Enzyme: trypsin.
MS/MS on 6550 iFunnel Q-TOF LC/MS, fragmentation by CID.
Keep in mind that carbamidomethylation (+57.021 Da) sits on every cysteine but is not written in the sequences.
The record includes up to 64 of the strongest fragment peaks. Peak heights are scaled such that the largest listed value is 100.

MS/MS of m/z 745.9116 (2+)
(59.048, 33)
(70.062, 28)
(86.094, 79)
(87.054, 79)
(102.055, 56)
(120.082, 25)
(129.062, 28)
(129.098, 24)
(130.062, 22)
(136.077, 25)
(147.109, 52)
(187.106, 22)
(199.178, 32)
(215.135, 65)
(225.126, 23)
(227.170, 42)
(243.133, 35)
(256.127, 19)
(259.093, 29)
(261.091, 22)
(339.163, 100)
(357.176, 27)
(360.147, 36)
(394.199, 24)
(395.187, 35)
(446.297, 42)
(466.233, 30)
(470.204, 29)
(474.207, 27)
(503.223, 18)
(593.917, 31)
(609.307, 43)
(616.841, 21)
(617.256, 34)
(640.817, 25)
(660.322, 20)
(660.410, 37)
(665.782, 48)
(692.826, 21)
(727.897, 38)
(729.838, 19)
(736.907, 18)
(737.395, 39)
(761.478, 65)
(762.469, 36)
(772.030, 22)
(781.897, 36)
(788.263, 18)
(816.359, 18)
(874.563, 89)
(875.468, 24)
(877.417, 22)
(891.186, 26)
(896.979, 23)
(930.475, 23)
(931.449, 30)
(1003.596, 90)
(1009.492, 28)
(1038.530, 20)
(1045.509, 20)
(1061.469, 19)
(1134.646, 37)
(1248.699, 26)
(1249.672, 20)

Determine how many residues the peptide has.
13 residues long.

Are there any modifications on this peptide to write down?
The answer is no.

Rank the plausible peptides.
ELNMELTTISVLK
Estimated confidence: very strong, 99%

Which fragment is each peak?
immonium L/I	86.094
immonium N	87.054
a1	102.055
b2-H2O	225.126
b2	243.133
b3-H2O	339.163
b3	357.176
y4	446.297
b4-H2O	470.204
b5	617.256
precursor-H2O^2+	736.907
precursor-NH3^2+	737.395
y7	761.478
y8	874.563
y9	1003.596
b9	1045.509
y10	1134.646
y11	1248.699

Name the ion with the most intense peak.
m/z 339.163 = b3-H2O; the first 3 residues (ELN), charge 1+ after loss of water.